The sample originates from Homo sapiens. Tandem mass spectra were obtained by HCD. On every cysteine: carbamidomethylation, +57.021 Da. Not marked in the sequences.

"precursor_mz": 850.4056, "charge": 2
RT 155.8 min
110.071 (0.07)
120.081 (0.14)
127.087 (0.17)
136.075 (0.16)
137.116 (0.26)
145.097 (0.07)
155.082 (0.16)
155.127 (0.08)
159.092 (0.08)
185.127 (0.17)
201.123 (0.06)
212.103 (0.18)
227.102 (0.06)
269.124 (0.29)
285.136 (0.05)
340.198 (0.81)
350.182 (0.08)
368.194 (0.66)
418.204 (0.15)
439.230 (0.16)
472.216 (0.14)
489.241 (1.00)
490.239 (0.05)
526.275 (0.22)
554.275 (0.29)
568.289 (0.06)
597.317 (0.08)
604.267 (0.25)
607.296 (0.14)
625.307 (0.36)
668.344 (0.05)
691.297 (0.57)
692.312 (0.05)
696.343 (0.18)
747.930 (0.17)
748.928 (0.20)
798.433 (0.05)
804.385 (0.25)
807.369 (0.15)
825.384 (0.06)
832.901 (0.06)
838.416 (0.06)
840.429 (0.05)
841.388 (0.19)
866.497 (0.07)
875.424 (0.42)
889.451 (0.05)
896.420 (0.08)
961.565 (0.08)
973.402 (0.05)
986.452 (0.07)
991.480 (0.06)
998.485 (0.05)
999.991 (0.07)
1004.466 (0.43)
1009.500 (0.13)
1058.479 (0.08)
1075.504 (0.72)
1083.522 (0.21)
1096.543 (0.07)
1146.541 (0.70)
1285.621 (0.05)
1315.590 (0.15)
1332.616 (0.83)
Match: GPGGVWAAEAISDAREN
Match probability: 99%
Modifications: none; Chemical formula: C72H110N22O26; Share of listed intensity explained: 81%; Backbone bonds with an ion: 13 of 16; Measured neutral mass: 1698.797 Da; Order taken from the database: G1-P2, R15-N17
Matched peaks:
y(4)+	489.241
y(12)+	1332.616
a(5)+	340.198
y(10)+	1075.504
y(11)+	1146.541
b(5)+	368.194
y(6)+	691.297
y(9)+	1004.466
y(8)+	875.424
b(7)+	625.307
b(6)+	554.275
b(4)+	269.124
y(5)+	604.267
y(7)+	804.385
a(6)+	526.275
parent-H2O++	841.388
b(8)+	696.343
b(3)+	212.103
a(2)+	127.087
internal AI	185.127
b(2)+	155.082
y(12)-NH3+	1315.590
y(3)+	418.204
b(9)-H2O+	807.369
b(7)-H2O+	607.296
y(4)-NH3+	472.216
b(11)+	1009.500
a(7)+	597.317
y(10)-NH3+	1058.479
imm. W	159.092
b(5)-H2O+	350.182
b(10)+	896.420
b(12)+	1096.543
y(9)-H2O+	986.452
internal IS	201.123
internal PGGVWA	568.289
b(9)+	825.384